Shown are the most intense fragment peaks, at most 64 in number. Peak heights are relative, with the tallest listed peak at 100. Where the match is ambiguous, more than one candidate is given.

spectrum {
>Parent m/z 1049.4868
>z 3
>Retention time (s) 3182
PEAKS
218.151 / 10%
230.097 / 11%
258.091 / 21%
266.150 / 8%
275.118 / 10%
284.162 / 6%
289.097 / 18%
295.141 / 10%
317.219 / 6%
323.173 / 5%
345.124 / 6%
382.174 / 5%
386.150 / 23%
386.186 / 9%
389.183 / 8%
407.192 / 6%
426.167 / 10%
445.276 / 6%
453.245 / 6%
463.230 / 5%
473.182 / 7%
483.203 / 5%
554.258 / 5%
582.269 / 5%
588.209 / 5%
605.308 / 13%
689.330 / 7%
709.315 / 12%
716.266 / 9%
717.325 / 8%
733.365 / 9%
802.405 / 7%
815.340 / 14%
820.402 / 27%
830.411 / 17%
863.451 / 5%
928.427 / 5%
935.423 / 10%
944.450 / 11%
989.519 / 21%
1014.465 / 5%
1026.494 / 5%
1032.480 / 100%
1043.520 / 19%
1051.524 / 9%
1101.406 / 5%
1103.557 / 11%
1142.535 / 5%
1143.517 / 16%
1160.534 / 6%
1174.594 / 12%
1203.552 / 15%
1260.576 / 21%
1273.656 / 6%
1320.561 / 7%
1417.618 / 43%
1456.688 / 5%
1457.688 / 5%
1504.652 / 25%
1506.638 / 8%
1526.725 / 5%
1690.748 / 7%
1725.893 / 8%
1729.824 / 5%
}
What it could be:
1. KYDFYINVC(cam)GPVSVSPC(cam)QPDSGAC(cam)QVAK, probability 99%
Chemical formula: C136H208N36O44S3 | Error: +2.5 ppm | Intensity explained: 76% | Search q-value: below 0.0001 | Neutral mass: 3145.439 Da | Order not fixed by the main ion series: K1-D3, P11-V12, S13-V14, G22-A23, A27-K28
Peak annotations:
218.151 y2
317.219 y3
445.276 y4
605.308 y5
733.365 y7
820.402 y8
935.423 y9
1032.480 y10
1160.534 y11
1320.561 y12
1417.618 y13
709.315 y13 2+
1504.652 y14
1690.748 y16
407.192 b3
554.258 b4
717.325 b5
830.411 b6
944.450 b7
1043.520 b8
1203.552 b9
1260.576 b10
1456.688 b12
1729.824 b15
1014.465 y10-H2O
1142.535 y11-H2O
1143.517 y11-NH3
389.183 b3-H2O
1026.494 b8-NH3
689.330 a5
230.097 internal PC(cam)-CO
258.091 internal PC(cam)
266.150 internal PVS-H2O
284.162 internal PVS
289.097 internal C(cam)Q
345.124 internal SPC(cam)
386.150 internal PC(cam)Q
426.167 internal YDF
473.182 internal SPC(cam)Q
483.203 internal PC(cam)QP
588.209 internal PDSGAC(cam)
1457.688 b12 iso1

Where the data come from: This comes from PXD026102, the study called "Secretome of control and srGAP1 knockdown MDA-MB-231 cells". Organism: Homo sapiens. Conditions of this sample: strain: MDA-MB-231; material: conditioned medium (secretome); health: breast cancer; time: 48 h conditioning. The digesting enzyme was trypsin. For these measurements the instrument was Q Exactive HF.